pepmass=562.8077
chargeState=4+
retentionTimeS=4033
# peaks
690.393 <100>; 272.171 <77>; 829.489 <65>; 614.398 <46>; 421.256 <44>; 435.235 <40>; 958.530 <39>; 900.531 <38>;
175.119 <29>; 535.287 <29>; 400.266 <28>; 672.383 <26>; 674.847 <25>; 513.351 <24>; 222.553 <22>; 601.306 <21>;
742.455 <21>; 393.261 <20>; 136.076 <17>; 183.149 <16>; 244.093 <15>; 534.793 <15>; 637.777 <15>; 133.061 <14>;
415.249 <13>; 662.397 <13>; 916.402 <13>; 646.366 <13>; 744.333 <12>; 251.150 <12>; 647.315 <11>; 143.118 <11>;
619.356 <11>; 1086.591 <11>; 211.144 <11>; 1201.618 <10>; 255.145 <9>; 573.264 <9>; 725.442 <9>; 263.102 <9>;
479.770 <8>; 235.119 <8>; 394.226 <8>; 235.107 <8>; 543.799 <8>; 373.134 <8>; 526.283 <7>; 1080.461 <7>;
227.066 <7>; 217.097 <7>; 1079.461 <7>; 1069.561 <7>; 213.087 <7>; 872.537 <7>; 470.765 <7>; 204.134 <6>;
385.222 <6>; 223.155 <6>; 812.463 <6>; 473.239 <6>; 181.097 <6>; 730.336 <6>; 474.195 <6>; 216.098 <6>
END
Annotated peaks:
  690.39 b(7)
  272.17 y(2)
  829.49 y(7)
  614.40 y(5)
  421.26 b(4)
  958.53 y(8)
  900.53 b(9)
  175.12 y(1)
  535.29 y(9)-NH3^2+
  400.27 y(3)
  672.38 b(7)-H2O
  674.85 y(11)^2+
  513.35 y(4)
  601.31 y(10)^2+
  742.46 y(6)
  393.26 a(4)
  183.15 internal PL-CO
  244.09 internal DQ
  534.79 y(9)-H2O^2+
  415.25 y(7)^2+
  662.40 a(7)
  251.15 internal LH
  143.12 a(2)
  619.36 b(6)
  1086.59 y(9)
  211.14 internal PL
  1201.62 y(10)
  255.15 y(2)-NH3
  263.10 internal FD
  479.77 y(8)^2+
  235.12 internal HP
  394.23 b(8)^2+
  235.11 internal FD-CO
  543.80 y(9)^2+
  373.13 internal DQE
  1069.56 y(9)-NH3
  872.54 a(9)
  470.77 y(8)-H2O^2+
  385.22 b(8)-H2O^2+
  223.16 internal LH-CO
  812.46 y(7)-NH3
  473.24 internal PLFD
  730.34 internal PLFDQE
  216.10 internal SQ
Proposed peptide: AVLHPTAPLFDQESQTLKPR
ID confidence: very high
Mods: none
Molecular formula: C101H162N28O30
Backbone bonds with an ion: 15 of 19
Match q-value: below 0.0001
Protein: Mitochondrial Rho GTPase (KK1_007015, A0A151U4Y6)
Organism: Cajanus cajan
Precursor neutral mass: 2247.202 Da
Order not shown by the fragments: A1-H4, P5-T6

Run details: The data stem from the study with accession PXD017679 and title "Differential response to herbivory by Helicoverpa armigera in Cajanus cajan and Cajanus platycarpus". Organism(s): Cajanus cajan. Conditions of this sample: material: leaf. enzyme=trypsin. The instrument used was Q Exactive HF.